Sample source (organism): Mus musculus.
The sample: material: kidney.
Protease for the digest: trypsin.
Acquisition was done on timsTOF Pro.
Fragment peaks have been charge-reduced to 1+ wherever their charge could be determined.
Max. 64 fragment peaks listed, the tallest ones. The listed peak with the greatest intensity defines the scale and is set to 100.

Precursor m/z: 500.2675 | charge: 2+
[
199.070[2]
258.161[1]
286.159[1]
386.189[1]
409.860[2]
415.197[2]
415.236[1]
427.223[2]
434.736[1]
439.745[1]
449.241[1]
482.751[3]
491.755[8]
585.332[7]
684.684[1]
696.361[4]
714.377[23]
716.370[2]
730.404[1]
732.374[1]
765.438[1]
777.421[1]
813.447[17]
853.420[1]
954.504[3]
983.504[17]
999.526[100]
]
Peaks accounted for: 585.332 y4, 714.377 y5, 813.447 y6, 415.197 b3, 853.420 b6, 696.361 y5-H2O, 258.161 a2, 491.755 precursor-NH3²⁺, 999.526 precursor
Ranked matches: {"WVESK[+86.0368]HK": 0.85}
Theoretical neutral mass: 998.5185 Da
Precursor error: +1.9 ppm
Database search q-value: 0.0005
Measured neutral mass: 998.520 Da
Order not fixed by the main ion series: S4-H6